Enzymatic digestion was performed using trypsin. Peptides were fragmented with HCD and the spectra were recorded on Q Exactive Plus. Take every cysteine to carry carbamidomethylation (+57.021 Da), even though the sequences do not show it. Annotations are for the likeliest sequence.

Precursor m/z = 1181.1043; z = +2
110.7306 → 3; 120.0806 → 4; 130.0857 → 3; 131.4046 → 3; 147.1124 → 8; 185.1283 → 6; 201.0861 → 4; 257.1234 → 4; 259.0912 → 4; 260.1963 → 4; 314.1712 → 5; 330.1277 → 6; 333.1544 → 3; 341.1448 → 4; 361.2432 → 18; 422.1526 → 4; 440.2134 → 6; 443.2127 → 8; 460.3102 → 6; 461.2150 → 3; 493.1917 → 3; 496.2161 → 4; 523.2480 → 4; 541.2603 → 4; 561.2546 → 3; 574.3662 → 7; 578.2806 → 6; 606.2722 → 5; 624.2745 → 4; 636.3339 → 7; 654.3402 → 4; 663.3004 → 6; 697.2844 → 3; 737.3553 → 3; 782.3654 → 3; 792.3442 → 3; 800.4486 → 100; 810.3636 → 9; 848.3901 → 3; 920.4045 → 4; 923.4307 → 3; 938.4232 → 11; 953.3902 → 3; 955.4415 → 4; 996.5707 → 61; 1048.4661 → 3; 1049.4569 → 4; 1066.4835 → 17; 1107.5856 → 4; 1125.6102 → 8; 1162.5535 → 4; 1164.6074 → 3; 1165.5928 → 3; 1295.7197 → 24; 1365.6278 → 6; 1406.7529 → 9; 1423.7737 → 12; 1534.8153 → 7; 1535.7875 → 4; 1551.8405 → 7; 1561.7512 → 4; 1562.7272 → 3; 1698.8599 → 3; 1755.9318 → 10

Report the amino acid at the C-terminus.
K, lysine.

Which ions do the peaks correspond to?
imm F (120.0806); y1-NH3 (130.0857); y1 (147.1124); b2 (185.1283); internal AE (201.0861); internal QQ (257.1234); internal EE (259.0912); y2 (260.1963); b3 (314.1712); internal AEE (330.1277); internal GFQ (333.1544); internal PEN (341.1448); y3 (361.2432); internal EEY (422.1526); internal VPEN (440.2134); b4 (443.2127); y4 (460.3102); internal GFQQ (461.2150); internal AEEY (493.1917); internal YGFQ (496.2161); internal PENVT (541.2603); a5 (578.2806); b5 (606.2722); internal PVPENV (636.3339); internal PENVTL (654.3402); b6 (663.3004); a7 (782.3654); y7 (800.4486); b7 (810.3636); b8-H2O (920.4045); b8 (938.4232); y9 (996.5707); b9-H2O (1048.4661); b9-NH3 (1049.4569); b9 (1066.4835); y10 (1125.6102); y12 (1295.7197); b12 (1365.6278); y13-NH3 (1406.7529); y13 (1423.7737); y14-NH3 (1534.8153); y14 (1551.8405); b14 (1561.7512); y16 (1755.9318)

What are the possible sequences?
LAEEYGFQQIGEPVPENVTLK, probability 99%

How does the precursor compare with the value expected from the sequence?
m/z (calc) = 1181.1023; error = +1.7 ppm.

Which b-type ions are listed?
b2, b3, b4, b5, b6, b7, b8, b9, b12 and b14.